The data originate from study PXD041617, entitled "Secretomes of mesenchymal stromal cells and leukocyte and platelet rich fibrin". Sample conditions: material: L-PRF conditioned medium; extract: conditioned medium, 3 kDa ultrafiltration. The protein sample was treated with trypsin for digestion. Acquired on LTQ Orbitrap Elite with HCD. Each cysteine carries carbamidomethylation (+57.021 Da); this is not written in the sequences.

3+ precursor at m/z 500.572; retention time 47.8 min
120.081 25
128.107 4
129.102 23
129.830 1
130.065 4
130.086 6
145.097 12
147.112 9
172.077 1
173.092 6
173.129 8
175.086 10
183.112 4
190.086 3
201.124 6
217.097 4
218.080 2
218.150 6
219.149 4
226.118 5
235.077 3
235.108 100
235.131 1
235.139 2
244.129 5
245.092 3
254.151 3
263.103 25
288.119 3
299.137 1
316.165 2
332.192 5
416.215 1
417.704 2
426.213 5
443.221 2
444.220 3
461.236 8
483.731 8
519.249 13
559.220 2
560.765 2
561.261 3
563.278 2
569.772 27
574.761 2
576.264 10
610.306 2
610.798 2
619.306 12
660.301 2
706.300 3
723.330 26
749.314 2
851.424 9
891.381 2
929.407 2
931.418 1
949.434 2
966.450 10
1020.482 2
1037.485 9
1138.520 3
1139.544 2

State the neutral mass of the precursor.
It is 1498.694 Da, since (m/z − 1.00728) × 3 gives that value.

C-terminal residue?
Lysine (K).

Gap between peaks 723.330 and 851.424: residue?
The gap comes to 128.094. The residue that fits is lysine (K), residue mass 128.095.

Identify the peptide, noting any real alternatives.
DFVTADKFDENAK (confidence 99%)

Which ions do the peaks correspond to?
235.108 [a(2)], 569.772 [y(10)++], 723.330 [y(6)], 120.081 [immonium F], 263.103 [b(2)], 129.102 [y(1)-H2O], 519.249 [y(9)++], 145.097 [TA-CO internal], 619.306 [y(11)++], 966.450 [y(8)], 576.264 [y(5)], 147.112 [y(1)], 851.424 [y(7)], 1037.485 [y(9)], 483.731 [y(8)++], 461.236 [y(4)], 201.124 [y(2)-NH3], 130.086 [y(1)-NH3], 173.092 [TA internal], 218.150 [y(2)], 426.213 [y(7)++], 332.192 [y(3)], 244.129 [DK internal], 288.119 [TAD internal], 561.261 [y(10)-NH3++], 706.300 [y(6)-NH3], 245.092 [b(2)-H2O], 949.434 [y(8)-NH3], 417.704 [y(7)-NH3++], 560.765 [y(10)-H2O++], 610.798 [y(11)-NH3++], 610.306 [y(11)-H2O++], 443.221 [y(4)-H2O], 416.215 [TADK internal]

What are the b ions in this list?
b2.

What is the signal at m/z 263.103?
m/z 263.103 is b(2): the first 2 residues (DF), charge 1+.

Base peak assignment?
The peak at m/z 235.108 belongs to a(2), i.e. the first 2 residues (DF), charge 1+, minus CO.